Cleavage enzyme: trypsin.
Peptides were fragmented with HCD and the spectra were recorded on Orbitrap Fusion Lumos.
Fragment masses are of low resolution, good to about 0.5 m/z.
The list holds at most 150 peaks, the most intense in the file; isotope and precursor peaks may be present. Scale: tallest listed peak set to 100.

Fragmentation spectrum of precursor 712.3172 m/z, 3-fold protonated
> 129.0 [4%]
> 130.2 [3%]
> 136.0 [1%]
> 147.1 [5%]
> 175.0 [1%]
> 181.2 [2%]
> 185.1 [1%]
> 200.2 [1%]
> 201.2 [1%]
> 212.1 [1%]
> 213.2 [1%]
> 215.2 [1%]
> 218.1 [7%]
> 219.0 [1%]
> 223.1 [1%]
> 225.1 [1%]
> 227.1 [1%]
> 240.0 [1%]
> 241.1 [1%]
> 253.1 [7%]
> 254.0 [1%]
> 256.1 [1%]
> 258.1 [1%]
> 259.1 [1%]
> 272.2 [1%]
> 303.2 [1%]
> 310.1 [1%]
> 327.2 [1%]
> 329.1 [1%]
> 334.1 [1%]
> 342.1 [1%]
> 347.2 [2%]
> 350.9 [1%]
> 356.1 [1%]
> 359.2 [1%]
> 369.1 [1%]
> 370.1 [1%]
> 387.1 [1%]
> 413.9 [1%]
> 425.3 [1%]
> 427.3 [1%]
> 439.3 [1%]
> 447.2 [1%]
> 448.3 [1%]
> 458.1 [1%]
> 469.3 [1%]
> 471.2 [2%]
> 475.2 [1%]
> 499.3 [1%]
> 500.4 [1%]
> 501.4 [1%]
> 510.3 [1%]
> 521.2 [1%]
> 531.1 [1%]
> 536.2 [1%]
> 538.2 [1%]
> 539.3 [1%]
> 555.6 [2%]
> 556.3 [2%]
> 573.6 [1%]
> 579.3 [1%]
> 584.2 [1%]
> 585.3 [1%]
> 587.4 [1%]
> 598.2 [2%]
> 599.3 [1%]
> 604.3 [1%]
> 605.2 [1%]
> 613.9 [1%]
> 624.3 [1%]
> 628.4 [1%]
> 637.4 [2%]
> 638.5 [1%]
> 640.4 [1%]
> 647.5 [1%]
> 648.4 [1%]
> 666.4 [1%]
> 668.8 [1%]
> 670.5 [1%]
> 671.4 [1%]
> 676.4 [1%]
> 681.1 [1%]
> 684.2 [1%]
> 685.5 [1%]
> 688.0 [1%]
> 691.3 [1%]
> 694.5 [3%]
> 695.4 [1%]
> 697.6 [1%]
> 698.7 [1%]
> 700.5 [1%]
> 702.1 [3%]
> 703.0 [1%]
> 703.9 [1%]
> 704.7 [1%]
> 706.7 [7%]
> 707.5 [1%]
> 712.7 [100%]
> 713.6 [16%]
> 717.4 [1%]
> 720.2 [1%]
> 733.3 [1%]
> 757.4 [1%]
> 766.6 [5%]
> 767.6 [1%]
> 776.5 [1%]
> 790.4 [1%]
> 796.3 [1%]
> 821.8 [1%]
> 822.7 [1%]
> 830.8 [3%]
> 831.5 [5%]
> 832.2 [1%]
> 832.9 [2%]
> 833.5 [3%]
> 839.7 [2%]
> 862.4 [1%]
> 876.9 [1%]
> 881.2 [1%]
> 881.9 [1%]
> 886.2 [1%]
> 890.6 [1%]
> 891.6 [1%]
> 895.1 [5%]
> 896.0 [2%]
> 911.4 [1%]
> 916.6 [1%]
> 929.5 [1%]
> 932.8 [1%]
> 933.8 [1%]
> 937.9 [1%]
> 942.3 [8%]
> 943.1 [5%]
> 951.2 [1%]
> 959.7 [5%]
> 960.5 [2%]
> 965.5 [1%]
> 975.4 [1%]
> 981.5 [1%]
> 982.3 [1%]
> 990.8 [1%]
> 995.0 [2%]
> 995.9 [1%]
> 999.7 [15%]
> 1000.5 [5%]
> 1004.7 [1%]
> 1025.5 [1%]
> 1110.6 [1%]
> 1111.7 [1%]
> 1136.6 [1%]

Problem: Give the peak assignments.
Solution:
- 147.1: y1
- 218.1: y2
- 347.2: y3
- 475.2: y4
- 604.3: y5
- 733.3: y6
- 862.4: y7
- 832.9: y13^2
- 942.3: y15^2
- 999.7: y16^2
- 253.1: b2
- 356.1: b3
- 471.2: b4
- 584.2: b5
- 427.3: b7^2
- 982.3: b8
- 1110.6: b9
- 637.4: b10^2
- 702.1: b11^2
- 766.6: b12^2
- 830.8: b13^2
- 895.1: b14^2
- 959.7: b15^2
- 995.0: b16^2
- 129.0: y1-H2O
- 329.1: y3-H2O
- 706.7: parent-H2O^3
- 136.0: immonium Y
- 585.3: b5 iso1

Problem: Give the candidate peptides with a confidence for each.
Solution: HDCDLLREQYEEEQEAK [secure, 99%]

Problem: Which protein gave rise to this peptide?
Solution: Myosin-4 (Myh4, Q5SX39), residues 1342 to 1358; the same sequence is also encoded elsewhere (other genes: 1).

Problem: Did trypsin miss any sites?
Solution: The chain stayed uncut after R7, which makes 1.

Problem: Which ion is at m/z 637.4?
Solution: The peak at m/z 637.4 belongs to b10^2, i.e. the first 10 residues (HDCDLLREQY), charge 2+.